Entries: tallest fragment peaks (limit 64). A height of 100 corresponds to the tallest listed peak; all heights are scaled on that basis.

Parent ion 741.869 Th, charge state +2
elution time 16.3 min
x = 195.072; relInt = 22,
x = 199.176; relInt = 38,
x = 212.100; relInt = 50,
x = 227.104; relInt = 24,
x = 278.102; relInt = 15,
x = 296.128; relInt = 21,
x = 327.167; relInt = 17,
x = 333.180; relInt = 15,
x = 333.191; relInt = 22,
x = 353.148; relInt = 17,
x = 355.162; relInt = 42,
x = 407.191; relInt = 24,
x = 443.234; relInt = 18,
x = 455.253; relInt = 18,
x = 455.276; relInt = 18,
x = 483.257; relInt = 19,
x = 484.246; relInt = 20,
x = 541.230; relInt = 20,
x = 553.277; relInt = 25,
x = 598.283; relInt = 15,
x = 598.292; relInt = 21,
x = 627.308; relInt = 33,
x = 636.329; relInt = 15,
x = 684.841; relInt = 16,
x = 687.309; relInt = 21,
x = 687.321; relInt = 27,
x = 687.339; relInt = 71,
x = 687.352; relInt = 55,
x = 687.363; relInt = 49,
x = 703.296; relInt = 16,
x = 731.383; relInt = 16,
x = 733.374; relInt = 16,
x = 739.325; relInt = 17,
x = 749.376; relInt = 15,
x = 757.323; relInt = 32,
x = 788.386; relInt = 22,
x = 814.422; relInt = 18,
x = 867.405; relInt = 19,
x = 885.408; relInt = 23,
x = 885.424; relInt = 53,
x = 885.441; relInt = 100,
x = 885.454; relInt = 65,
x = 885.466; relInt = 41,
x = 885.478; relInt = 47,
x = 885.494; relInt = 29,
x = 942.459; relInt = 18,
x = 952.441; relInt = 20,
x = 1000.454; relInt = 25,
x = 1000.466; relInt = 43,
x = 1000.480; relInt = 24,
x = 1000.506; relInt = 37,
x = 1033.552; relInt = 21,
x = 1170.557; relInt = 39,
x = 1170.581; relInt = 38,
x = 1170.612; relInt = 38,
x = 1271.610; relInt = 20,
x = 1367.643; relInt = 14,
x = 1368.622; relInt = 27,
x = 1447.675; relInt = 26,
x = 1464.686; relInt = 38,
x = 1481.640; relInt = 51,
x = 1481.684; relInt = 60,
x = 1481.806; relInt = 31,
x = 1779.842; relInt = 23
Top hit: NPTGIDPTPEQWK 0.99
Mods: none
Calculated monoisotopic mass: 1481.7151 Da
Bonds covered: 8 of 12
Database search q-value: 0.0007
Species: Homo sapiens
Precursor neutral mass: 1481.723 Da
Order taken from the database: G4-I5, P9-Q11, W12-K13
Interpreted peaks:
b2-NH3: 195.07
b2: 212.10
b3-NH3: 296.13
y2: 333.19
b4-NH3: 353.15
PEQ internal: 355.16
y7²⁺: 443.23
b5: 483.26
PTGID internal: 484.25
b6: 598.28
y11-H2O²⁺: 627.31
y11²⁺: 636.33
y12²⁺: 684.84
y5: 687.35
p-NH3²⁺: 733.37
y6: 788.39
y7-H2O: 867.41
y7: 885.44
y8: 1000.48
y10: 1170.58
y11: 1271.61

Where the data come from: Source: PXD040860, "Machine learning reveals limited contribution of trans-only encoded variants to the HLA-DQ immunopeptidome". Material from Homo sapiens was analysed. HLA-DQ-bound peptides were purified with an HLA-DQ-specific antibody from 16 HLA-homozygous B lymphoblastoid cell lines covering 14 frequent HLA-DQ molecules. The data were used to train and evaluate a peptide presentation predictor and to test whether trans-only HLA-DQ alpha/beta variants contribute to the HLA-DQ immunopeptidome. Each cell line's eluate was fractionated by reversed-phase HPLC, and each fraction was run separately. Sample details: run type: fraction series; strain: IHW09031; material: HLA-homozygous B lymphoblastoid cells; medium: RPMI with 15% fetal bovine serum and sodium pyruvate; extract: HLA-DQ-bound peptides (SPVL3 antibody affinity eluate); fraction: RP-HPLC fraction 19. Note that the peptides were measured with no protease digestion. Recorded on TripleTOF 5600.